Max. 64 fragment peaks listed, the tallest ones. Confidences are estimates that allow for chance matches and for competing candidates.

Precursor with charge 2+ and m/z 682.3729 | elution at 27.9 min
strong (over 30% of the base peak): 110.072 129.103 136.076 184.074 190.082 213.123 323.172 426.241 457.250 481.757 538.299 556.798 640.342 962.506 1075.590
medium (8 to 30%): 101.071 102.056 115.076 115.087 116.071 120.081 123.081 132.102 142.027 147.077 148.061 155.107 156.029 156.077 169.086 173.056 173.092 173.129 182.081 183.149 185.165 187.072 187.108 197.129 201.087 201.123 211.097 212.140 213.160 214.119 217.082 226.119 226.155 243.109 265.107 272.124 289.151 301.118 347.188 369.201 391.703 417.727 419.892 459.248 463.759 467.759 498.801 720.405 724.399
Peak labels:
* 190.08 = y2 +NG
* 289.15 = y3 +V
* 724.40 = y7
* 243.11 = b3 +AGN
* 640.34 = b7
* 369.20 = b8++ +P
* 417.73 = b9++ +P
* 962.51 = b10 +Q
* 481.76 = b10++
* 1075.59 = b11 +I
* 538.30 = b11++
* 173.06 = y2-NH3
* 272.12 = y3-NH3
* 101.07 = a2
* 323.17 = int(PPQ)
Peptide: AGNPKATPPQIVNG
Posterior probability: 0.99
Could also be: none found
Modified residues: none
Chemical formula: C59H98N18O19
Matched intensity: 36%
Taxon: Mus musculus
Precursor neutral mass: 1362.731 Da

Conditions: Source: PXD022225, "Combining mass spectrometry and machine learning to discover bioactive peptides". Derived from Mus musculus. Recorded for this sample: material: brain; strain: C57BL/KS; genotype: Lepr db/+; health: lean control; time: age 15 weeks. These are peptides measured without any protease digest. Fragmentation method: HCD.